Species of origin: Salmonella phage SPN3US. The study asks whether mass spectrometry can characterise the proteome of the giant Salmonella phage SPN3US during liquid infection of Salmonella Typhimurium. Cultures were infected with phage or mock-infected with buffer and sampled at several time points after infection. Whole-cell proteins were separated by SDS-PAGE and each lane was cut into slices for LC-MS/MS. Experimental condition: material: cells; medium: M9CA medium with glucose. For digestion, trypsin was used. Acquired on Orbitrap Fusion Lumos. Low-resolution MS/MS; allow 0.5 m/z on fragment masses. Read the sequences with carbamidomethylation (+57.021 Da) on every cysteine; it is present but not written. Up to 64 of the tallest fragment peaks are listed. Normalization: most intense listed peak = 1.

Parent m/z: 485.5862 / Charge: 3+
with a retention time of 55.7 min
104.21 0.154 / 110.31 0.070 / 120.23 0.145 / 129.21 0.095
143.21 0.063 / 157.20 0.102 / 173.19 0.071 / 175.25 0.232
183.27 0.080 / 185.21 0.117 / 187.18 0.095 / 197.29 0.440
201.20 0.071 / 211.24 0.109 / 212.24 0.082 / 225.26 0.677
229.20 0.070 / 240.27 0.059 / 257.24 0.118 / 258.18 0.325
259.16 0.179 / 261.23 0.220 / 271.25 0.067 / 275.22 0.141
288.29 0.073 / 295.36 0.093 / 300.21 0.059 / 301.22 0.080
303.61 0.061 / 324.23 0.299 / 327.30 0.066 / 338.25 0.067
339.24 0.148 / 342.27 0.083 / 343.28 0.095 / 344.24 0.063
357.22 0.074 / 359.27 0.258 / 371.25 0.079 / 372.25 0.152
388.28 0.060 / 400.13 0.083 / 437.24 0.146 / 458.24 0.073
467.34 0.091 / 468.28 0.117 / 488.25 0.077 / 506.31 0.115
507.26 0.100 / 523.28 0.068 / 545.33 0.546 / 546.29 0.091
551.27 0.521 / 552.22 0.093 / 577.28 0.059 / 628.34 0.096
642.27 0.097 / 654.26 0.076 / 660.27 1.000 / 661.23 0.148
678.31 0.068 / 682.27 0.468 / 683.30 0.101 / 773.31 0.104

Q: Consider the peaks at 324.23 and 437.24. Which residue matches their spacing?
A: Gap 113.01: leucine or isoleucine (L/I), residue mass 113.08.

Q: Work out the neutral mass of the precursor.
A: Evaluating 3 × (m/z − 1.00728) gives 1453.737 Da.

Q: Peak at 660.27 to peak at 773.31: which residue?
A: The separation is 113.04, consistent with leucine or isoleucine (L/I) at residue mass 113.08.

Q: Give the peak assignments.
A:
104.21 M immonium
157.20 y1-H2O
175.25 y1
197.29 a2
225.26 b2
271.25 y2-NH3
288.29 y2
324.23 b3
359.27 y3
437.24 b4
488.25 y4
545.33 y5
546.29 y5 isotope
551.27 b5
552.22 b5 isotope
660.27 y6
661.23 y6 isotope
682.27 b6
683.30 b6 isotope
773.31 y7

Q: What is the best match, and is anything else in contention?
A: SHVINMLDGEALR (confidence 99%)

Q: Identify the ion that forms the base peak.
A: Peak m/z 660.27 -> y6: the last 6 residues (DGEALR), charge 1+.